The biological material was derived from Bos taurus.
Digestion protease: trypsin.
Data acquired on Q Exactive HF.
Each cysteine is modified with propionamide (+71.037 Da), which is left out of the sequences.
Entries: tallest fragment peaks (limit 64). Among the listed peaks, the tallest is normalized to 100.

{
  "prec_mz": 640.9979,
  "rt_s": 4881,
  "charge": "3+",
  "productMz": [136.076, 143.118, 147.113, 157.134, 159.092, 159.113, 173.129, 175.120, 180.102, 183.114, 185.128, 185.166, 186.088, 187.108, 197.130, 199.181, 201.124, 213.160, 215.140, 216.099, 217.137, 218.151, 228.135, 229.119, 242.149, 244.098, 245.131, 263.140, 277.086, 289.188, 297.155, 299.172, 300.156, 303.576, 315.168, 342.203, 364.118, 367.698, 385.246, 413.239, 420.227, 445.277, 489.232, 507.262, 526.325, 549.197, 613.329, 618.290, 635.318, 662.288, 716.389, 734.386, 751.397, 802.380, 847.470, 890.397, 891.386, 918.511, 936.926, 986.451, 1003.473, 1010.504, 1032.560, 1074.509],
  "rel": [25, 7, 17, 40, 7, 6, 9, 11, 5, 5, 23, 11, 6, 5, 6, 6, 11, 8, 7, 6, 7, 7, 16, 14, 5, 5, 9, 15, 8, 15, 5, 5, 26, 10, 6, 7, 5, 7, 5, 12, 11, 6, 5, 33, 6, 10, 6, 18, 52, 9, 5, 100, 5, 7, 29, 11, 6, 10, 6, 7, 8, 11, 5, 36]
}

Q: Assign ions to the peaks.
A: [(147.11, "y1"), (157.13, "a2"), (185.13, "b2"), (185.17, "int. IV-CO"), (186.09, "int. NA"), (201.12, "y2-NH3"), (213.16, "int. IV"), (216.10, "int. QS"), (218.15, "y2"), (228.14, "int. VQ"), (229.12, "int. LD"), (245.13, "y5-H2O^2"), (277.09, "int. M[Oxidation]E"), (289.19, "y3"), (297.16, "int. VQS-H2O"), (299.17, "int. NAI"), (300.16, "b3"), (315.17, "int. VQS"), (342.20, "int. LDL"), (364.12, "int. M[Oxidation]ES"), (367.70, "y7^2"), (385.25, "a4"), (413.24, "b4"), (420.23, "y4"), (507.26, "y5"), (526.33, "b5"), (618.29, "y6-NH3"), (635.32, "y6"), (734.39, "y7"), (847.47, "y8"), (918.51, "y9"), (986.45, "b9-NH3"), (1003.47, "b9"), (1032.56, "y10"), (1074.51, "b10")]

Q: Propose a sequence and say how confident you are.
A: ALDLLM[Oxidation]ESNAIVQSMAAK (0.99)

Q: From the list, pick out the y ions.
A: y1, y2, y3, y4, y5, y6, y7, y8, y9 and y10.

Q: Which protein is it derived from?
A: 2-amino-3-ketobutyrate coenzyme A ligase, mitochondrial (GCAT, Q0P5L8), residues 309 to 326.